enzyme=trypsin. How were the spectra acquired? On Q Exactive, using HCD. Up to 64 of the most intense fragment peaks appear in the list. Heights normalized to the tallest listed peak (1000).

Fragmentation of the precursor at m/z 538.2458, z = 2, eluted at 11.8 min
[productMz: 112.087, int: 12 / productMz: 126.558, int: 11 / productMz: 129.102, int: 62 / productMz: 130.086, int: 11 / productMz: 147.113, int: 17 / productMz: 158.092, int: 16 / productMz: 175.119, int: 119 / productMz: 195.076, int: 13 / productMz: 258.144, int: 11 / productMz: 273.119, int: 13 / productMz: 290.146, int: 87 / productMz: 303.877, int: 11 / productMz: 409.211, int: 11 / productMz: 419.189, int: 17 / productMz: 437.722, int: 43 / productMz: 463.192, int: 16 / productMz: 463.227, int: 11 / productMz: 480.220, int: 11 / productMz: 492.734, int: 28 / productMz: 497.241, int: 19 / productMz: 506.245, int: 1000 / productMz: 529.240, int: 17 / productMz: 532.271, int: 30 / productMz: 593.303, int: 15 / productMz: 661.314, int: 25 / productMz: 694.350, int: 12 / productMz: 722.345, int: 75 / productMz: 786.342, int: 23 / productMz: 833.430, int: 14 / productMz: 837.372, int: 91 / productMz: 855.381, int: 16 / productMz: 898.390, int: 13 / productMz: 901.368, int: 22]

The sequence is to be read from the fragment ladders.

The neutral mass calculated from the precursor m/z 538.2458 and charge 2+ is 1074.477 Da.

y ladder, starting at 19.018 for water plus a proton, read from the C-terminus:
y1 175.119: +156.101 = R
y2 290.146: +115.027 = D
y3 419.189: +129.043 = E
y4 532.271: +113.082 = L/I
y5 661.314: +129.043 = E
Beyond the last y ion, up to the whole peptide (MH+): 414.17 = an unread stretch

Here is the b series, read from the N-terminus and starting from a proton (1.007):
b ion 786.342: +785.335 = an unread stretch
b ion 901.368: +115.026 = D
Last b -> MH+ - H2O (whole peptide): 156.11 = R

These singly charged ions give only part of the sequence: <414.17>ELEDR. Mass does not tell L from I, so L stands for either.

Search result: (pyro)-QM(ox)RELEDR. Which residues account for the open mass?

414.17: (pyro)-QM(ox)R, 414.169 by calculation
Whole peptide: calculated 1074.476 Da, measured 1074.477.

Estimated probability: 99%
Ions assigned: 112.087: imm R-NH3; 158.092: y1-NH3+; 175.119: y1+; 195.076: b2-CH4SO+; 273.119: y2-NH3+; 290.146: y2+; 409.211: y6++; 419.189: y3+; 480.220: b4-CH4SO+; 506.245: precursor-CH4SO++; 529.240: precursor-H2O++; 532.271: y4+; 593.303: b5-CH4SO+; 661.314: y5+; 722.345: b6-CH4SO+; 786.342: b6+; 837.372: b7-CH4SO+; 901.368: b7+